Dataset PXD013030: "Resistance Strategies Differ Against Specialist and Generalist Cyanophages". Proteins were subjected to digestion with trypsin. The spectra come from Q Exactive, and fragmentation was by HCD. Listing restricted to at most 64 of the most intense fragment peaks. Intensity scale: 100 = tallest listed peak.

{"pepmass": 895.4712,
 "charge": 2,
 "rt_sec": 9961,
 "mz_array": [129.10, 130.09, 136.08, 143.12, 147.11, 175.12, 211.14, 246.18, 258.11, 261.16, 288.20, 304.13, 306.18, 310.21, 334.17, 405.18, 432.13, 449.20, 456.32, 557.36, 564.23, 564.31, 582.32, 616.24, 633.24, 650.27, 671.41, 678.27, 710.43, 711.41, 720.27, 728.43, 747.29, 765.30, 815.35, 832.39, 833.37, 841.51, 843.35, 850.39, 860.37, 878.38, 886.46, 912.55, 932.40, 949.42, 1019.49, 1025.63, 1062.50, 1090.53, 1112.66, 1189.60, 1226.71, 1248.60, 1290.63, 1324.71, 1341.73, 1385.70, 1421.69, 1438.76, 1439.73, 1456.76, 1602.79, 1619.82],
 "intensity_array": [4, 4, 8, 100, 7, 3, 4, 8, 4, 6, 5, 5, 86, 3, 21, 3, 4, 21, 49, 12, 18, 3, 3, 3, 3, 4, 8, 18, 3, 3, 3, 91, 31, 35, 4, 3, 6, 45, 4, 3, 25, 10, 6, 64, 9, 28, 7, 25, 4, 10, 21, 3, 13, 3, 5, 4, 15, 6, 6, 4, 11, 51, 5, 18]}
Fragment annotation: 129.10 is y1-H2O, 130.09 is y1-NH3, 136.08 is immonium Y, 143.12 is a1, 147.11 is y1, 211.14 is int. PL, 246.18 is y2, 306.18 is a2, 310.21 is int. PLV, 334.17 is b2, 432.13 is int. DDNS, 449.20 is b3, 456.32 is y4, 557.36 is y5, 564.23 is b4, 650.27 is a5, 671.41 is y6, 678.27 is b5, 728.43 is y7, 747.29 is b6-H2O, 765.30 is b6, 841.51 is y8, 850.39 is a7, 860.37 is b7-H2O, 878.38 is b7, 886.46 is p-H2O++, 912.55 is y9, 932.40 is b8-NH3, 949.42 is b8, 1025.63 is y10, 1062.50 is b9, 1112.66 is y11, 1226.71 is y12, 1324.71 is y13-NH3, 1341.73 is y13, 1438.76 is y14-H2O, 1439.73 is y14-NH3, 1456.76 is y14, 1602.79 is y15-NH3, 1619.82 is y15
Top candidate: [+57.0215]-IYDDNSLAIGNTPLVK - 80%